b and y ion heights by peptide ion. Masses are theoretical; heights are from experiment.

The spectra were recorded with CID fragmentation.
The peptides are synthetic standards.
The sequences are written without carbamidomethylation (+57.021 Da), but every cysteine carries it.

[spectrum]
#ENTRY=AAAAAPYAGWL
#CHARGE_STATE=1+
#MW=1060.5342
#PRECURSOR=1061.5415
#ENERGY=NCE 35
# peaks
356.1928 ... 1 b5 | 446.2398 ... 2 y4 | 616.3090 ... 10 b7 | 687.3461 ... 22 b8 | 706.3559 ... 91 y6 | 744.3675 ... 16 b9 | 777.3930 ... 20 y7 | 848.4301 ... 4 y8 | 919.4672 ... 6 y9 | 930.4468 ... 100 b10

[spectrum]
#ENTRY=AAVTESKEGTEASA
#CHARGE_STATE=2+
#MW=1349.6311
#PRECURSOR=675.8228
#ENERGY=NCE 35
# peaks
242.1499 ... 4 b3 | 248.1241 ... 7 y3 | 343.1976 ... 6 b4 | 344.1872 ... 2 b7^2 | 377.1667 ... 5 y4 | 437.2193 ... 1 b9^2 | 440.2064 ... 1 y9^2 | 472.2402 ... 18 b5 | 478.2144 ... 7 y5 | 535.2358 ... 13 y6
552.2644 ... 20 b11^2 | 555.2515 ... 6 y11^2 | 559.2722 ... 20 b6 | 587.7830 ... 62 b12^2 | 604.7857 ... 32 y12^2 | 631.2990 ... 100 b13^2 | 640.3043 ... 9 y13^2 | 664.2784 ... 42 y7 | 687.3672 ... 9 b7 | 792.3734 ... 19 y8
816.4098 ... 17 b8 | 873.4312 ... 11 b9 | 879.4054 ... 41 y9 | 974.4789 ... 11 b10 | 1008.4480 ... 13 y10 | 1103.5215 ... 20 b11 | 1109.4957 ... 18 y11 | 1174.5586 ... 22 b12

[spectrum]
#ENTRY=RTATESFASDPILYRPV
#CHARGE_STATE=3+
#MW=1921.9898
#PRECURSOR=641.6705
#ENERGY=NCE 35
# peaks
215.1390 ... 8 y2 | 371.2401 ... 6 y3 | 429.2658 ... 16 y7^2 | 432.7141 ... 5 b8^2 | 476.2302 ... 2 b9^2 | 486.7793 ... 2 y8^2 | 533.7437 ... 6 b10^2 | 534.3035 ... 18 y4 | 559.2834 ... 1 b5 | 582.2700 ... 4 b11^2
647.3875 ... 6 y5 | 695.3541 ... 9 b13^2 | 760.4716 ... 2 y6 | 776.8857 ... 7 b14^2 | 793.3839 ... 3 b7 | 854.9363 ... 100 b15^2 | 857.5244 ... 11 y7 | 864.4210 ... 2 b8 | 903.4626 ... 2 b16^2 | 1066.4800 ... 6 b10

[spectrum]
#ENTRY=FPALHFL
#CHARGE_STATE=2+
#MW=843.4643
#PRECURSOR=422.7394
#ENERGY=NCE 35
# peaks
132.1019 ... 1 y1 | 245.1284 ... 14 b2 | 279.1703 ... 11 y2 | 283.6579 ... 3 b5^2 | 300.6788 ... 2 y5^2 | 316.1656 ... 3 b3 | 349.2052 ... 100 y6^2 | 357.1921 ... 16 b6^2 | 416.2292 ... 3 y3 | 529.3133 ... 4 y4
566.3085 ... 15 b5 | 600.3504 ... 44 y5 | 697.4032 ... 20 y6 | 713.3770 ... 4 b6

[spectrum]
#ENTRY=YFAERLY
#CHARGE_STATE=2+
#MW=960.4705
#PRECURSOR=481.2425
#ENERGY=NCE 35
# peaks
182.0812 ... 100 y1 | 295.1652 ... 3 y2 | 311.1390 ... 4 b2 | 382.1761 ... 22 b3 | 390.7056 ... 27 b6^2 | 399.7109 ... 6 y6^2 | 580.3090 ... 1 y4 | 651.3461 ... 3 y5 | 667.3198 ... 3 b5 | 780.4039 ... 62 b6
798.4145 ... 1 y6

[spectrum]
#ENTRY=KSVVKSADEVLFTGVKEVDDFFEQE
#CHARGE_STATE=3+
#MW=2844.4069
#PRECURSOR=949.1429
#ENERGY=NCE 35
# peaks
276.1190 ... 2 y2 | 405.1616 ... 5 y3 | 414.2711 ... 2 b4 | 522.2902 ... 2 b10^2 | 552.2300 ... 8 y4 | 629.3981 ... 2 b6 | 643.2828 ... 2 y10^2 | 652.3665 ... 4 b12^2 | 699.2985 ... 4 y5 | 700.4352 ... 2 b7
702.8903 ... 4 b13^2 | 731.4010 ... 4 b14^2 | 771.8516 ... 3 y13^2 | 780.9352 ... 10 b15^2 | 814.3254 ... 11 y6 | 815.4622 ... 7 b8 | 844.9827 ... 4 b16^2 | 845.3857 ... 12 y14^2 | 901.9278 ... 3 y15^2 | 909.5040 ... 7 b17^2
929.3523 ... 7 y7 | 959.0382 ... 16 b18^2 | 1015.9833 ... 1 y17^2 | 1016.5517 ... 26 b19^2 | 1028.4208 ... 2 y8 | 1043.5731 ... 3 b10 | 1074.0652 ... 30 b20^2 | 1147.5994 ... 86 b21^2 | 1152.5314 ... 1 y20^2 | 1156.6572 ... 4 b11
1157.4634 ... 5 y9 | 1221.1335 ... 92 b22^2 | 1285.5583 ... 100 y10 | 1303.7256 ... 2 b12 | 1349.6842 ... 4 b24^2 | 1359.1632 ... 5 y24^2 | 1404.7733 ... 1 b13 | 1441.6482 ... 2 y12 | 1542.6958 ... 2 y13

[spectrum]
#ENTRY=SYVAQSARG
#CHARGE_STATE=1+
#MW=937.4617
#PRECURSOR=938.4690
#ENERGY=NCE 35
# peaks
303.1775 ... 3 y3 | 350.1711 ... 27 b3 | 390.2096 ... 8 y4 | 421.2082 ... 18 b4 | 518.2681 ... 9 y5 | 549.2667 ... 11 b5 | 589.3052 ... 10 y6 | 636.2988 ... 22 b6 | 688.3737 ... 14 y7 | 707.3359 ... 7 b7
851.4370 ... 8 y8 | 863.4370 ... 100 b8

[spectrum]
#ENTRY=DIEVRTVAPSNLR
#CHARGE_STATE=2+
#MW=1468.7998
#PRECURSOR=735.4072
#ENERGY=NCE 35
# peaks
358.1609 ... 2 b3 | 507.2962 ... 2 y9^2 | 534.7878 ... 1 b10^2 | 556.8304 ... 72 y10^2 | 586.3307 ... 10 y5 | 613.3304 ... 4 b5 | 621.3517 ... 4 y11^2 | 657.3679 ... 12 y6 | 677.8937 ... 100 y12^2 | 714.3781 ... 3 b6
756.4363 ... 5 y7 | 813.4465 ... 4 b7 | 857.4839 ... 12 y8 | 884.4836 ... 10 b8 | 1068.5684 ... 1 b10 | 1182.6113 ... 4 b11 | 1295.6954 ... 4 b12

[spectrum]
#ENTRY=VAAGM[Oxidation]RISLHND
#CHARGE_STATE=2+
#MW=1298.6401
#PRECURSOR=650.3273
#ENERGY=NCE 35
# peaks
248.0877 ... 10 y2 | 301.6576 ... 2 b6^2 | 349.6770 ... 1 y6^2 | 385.1466 ... 29 y3 | 427.7276 ... 2 y7^2 | 446.2068 ... 4 b5 | 458.2577 ... 8 b9^2 | 498.2307 ... 7 y4 | 526.7871 ... 71 b10^2 | 529.7560 ... 6 y9^2
565.2746 ... 53 y10^2 | 583.8086 ... 100 b11^2 | 585.2627 ... 16 y5 | 600.7932 ... 53 y11^2 | 602.3079 ... 63 b6 | 698.3468 ... 4 y6 | 715.3920 ... 15 b7 | 802.4240 ... 12 b8 | 854.4479 ... 3 y7 | 915.5081 ... 48 b9
1052.5670 ... 19 b10 | 1058.5048 ... 4 y9 | 1129.5419 ... 6 y10

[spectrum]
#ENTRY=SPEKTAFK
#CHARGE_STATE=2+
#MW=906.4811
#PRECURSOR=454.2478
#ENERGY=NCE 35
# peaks
147.1128 ... 16 y1 | 185.0921 ... 13 b2 | 294.1812 ... 10 y2 | 314.1347 ... 10 b3 | 362.2054 ... 10 y6^2 | 365.2183 ... 6 y3 | 410.7318 ... 100 y7^2 | 442.2296 ... 10 b4 | 466.2660 ... 23 y4 | 543.2773 ... 3 b5
594.3610 ... 32 y5 | 614.3144 ... 10 b6 | 723.4036 ... 35 y6 | 761.3828 ... 74 b7 | 820.4564 ... 3 y7

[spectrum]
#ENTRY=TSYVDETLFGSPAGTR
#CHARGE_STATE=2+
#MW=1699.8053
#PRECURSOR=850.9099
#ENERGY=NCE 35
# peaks
276.1666 ... 2 y2 | 333.1881 ... 6 y3 | 352.1503 ... 3 b3 | 404.2252 ... 1 y4 | 451.2187 ... 5 b4 | 501.2780 ... 68 y5 | 566.2457 ... 4 b5 | 588.3100 ... 45 y6 | 645.3315 ... 100 y7 | 675.3384 ... 4 y13^2
695.2883 ... 10 b6 | 756.8701 ... 8 y14^2 | 792.3999 ... 87 y8 | 796.3359 ... 10 b7 | 800.3861 ... 2 y15^2 | 905.4839 ... 24 y9 | 909.4200 ... 23 b8 | 1006.5316 ... 22 y10 | 1056.4884 ... 40 b9 | 1113.5099 ... 21 b10
1135.5742 ... 8 y11 | 1200.5419 ... 26 b11 | 1250.6012 ... 19 y12 | 1349.6696 ... 6 y13 | 1368.6318 ... 7 b13 | 1425.6532 ... 2 b14 | 1526.7009 ... 3 b15

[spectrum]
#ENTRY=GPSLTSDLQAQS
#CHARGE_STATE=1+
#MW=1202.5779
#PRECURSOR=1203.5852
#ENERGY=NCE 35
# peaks
433.2041 ... 2 y4 | 456.2453 ... 2 b5 | 543.2773 ... 2 b6 | 546.2882 ... 2 y5 | 658.3043 ... 17 b7 | 748.3472 ... 6 y7 | 771.3883 ... 26 b8 | 849.3948 ... 6 y8 | 899.4469 ... 41 b9 | 962.4789 ... 5 y9
970.4840 ... 61 b10 | 1049.5110 ... 5 y10 | 1098.5426 ... 100 b11 | 1146.5637 ... 2 y11